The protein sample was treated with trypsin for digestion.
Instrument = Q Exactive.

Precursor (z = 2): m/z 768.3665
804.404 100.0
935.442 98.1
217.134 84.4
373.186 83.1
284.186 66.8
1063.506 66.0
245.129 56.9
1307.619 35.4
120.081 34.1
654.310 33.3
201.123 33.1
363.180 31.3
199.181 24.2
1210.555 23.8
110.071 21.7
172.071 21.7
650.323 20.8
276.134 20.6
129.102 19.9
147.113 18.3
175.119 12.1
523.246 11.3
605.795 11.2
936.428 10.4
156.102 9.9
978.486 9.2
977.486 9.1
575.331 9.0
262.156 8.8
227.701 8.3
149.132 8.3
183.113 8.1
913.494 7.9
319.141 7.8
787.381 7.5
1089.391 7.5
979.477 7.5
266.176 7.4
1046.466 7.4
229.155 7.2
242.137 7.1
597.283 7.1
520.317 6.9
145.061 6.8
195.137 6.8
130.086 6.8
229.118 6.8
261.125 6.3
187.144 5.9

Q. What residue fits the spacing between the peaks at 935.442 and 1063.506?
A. The residue matching the gap of 128.064 is glutamine (Q), residue mass 128.059.

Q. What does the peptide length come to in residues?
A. 14 residues long.

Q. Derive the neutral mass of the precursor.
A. First m/z − 1.00728, then × 2: 1534.718 Da.

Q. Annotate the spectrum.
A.
175.119 y1
363.180 y3
575.331 y5
804.404 y8
935.442 y9
1063.506 y10
1210.555 y11
605.795 y11²⁺
1307.619 y12
654.310 y12²⁺
229.118 b2
787.381 y8-NH3
1046.466 y10-NH3
523.246 y10-H2O²⁺
597.283 y11-NH3²⁺
201.123 a2
217.134 int PF-CO
245.129 int PF
276.134 int FQ
373.186 int PFQ
120.081 F immonium

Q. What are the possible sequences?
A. EVPFQMGGDVIGMR (fairly high)

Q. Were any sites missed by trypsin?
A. None present.

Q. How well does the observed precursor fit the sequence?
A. The calculated value is m/z 768.3709, and the resulting error is -5.7 ppm.